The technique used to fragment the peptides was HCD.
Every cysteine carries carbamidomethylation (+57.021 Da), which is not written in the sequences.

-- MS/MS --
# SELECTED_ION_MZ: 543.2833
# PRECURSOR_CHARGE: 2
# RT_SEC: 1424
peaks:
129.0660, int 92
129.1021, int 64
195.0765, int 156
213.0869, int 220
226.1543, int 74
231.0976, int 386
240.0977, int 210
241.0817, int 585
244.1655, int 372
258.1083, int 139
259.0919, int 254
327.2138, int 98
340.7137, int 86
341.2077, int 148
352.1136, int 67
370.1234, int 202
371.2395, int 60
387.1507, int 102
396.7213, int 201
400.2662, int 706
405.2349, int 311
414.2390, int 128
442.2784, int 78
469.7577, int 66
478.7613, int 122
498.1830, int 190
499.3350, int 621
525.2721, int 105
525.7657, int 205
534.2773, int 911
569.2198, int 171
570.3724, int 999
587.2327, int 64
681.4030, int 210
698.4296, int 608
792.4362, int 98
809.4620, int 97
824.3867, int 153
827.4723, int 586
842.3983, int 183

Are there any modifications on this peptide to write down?
No.

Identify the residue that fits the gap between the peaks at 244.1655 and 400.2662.
With a residue mass of 156.1011, arginine (R) matches the gap of 156.1007.

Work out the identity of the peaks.
y2 (244.17), y3 (400.27), y4 (499.34), y5 (570.37), y6 (698.43), y7 (827.47), y7++ (414.24), y8++ (478.76), b2 (259.09), b5 (587.23), b7 (842.40), y1-H2O (129.10), y2-H2O (226.15), y6-NH3 (681.40), y6-NH3++ (341.21), y7-H2O (809.46), y7-H2O++ (405.23), y8-H2O++ (469.76), b2-H2O (241.08), b3-H2O (370.12), b4-H2O (498.18), b5-H2O (569.22), b7-H2O (824.39), a2 (231.10), parent-H2O++ (534.28), int(EQ-H2O) (240.10), int(EQ) (258.11), int(AVR) (327.21), int(EEQ) (387.15)

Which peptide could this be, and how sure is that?
EEEQAVRPK, probability 0.99

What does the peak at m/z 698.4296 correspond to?
The peak at m/z 698.4296 is the ion y6, which here means the last 6 residues (QAVRPK), charge 1+.

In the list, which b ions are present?
b2, b5 and b7.